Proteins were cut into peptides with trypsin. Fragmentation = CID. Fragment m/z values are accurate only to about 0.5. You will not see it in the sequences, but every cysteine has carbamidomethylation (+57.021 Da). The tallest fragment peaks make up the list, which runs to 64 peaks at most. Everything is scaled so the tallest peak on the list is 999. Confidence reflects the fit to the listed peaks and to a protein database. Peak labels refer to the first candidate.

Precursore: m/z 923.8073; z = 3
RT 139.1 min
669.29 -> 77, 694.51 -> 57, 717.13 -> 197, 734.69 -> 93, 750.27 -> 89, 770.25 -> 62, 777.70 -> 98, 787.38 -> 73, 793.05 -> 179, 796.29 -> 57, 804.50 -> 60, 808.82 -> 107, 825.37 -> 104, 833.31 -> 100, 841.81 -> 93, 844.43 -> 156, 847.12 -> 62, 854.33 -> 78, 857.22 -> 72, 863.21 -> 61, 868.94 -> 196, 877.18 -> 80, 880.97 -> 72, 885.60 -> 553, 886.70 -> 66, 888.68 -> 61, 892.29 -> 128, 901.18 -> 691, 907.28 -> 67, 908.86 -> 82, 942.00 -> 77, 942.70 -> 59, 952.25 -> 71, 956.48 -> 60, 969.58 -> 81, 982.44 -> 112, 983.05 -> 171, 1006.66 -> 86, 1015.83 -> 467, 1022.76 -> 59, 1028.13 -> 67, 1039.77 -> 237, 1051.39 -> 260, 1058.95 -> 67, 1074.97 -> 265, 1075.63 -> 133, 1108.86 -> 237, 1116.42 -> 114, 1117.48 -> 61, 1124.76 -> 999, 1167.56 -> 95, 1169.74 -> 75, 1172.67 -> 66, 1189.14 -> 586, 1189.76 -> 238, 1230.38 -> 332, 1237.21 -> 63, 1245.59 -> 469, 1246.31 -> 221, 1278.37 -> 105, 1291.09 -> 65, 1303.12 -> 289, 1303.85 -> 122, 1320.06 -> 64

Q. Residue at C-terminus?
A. Phenylalanine, F.

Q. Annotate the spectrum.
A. 969.58 -> y(8), 1278.37 -> y(21)²⁺, 901.18 -> b(15)²⁺, 982.44 -> b(16)²⁺, 1074.97 -> b(18)²⁺, 1124.76 -> b(19)²⁺, 750.27 -> b(19)³⁺, 1189.14 -> b(20)²⁺, 1245.59 -> b(21)²⁺, 1303.12 -> b(22)²⁺, 868.94 -> b(22)³⁺, 804.50 -> b(7)-NH3, 1039.77 -> b(17)²⁺ or y(17)²⁺

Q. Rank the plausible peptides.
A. TIIDK[Label:13C(6)15N(2)]LEDER[Label:13C(6)15N(4)]EQQAIYNAVELNF (0.99)

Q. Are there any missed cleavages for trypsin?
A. It has none.

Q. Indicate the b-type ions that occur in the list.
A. b15, b16, b18, b19, b20, b21 and b22.

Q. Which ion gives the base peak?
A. The signal at m/z 1124.76 is annotated b(19)²⁺: the first 19 residues (TIIDKLEDEREQQAIYNAV), charge 2+.

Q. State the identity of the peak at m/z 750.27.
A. m/z 750.27 = b(19)³⁺; the first 19 residues (TIIDKLEDEREQQAIYNAV), charge 3+.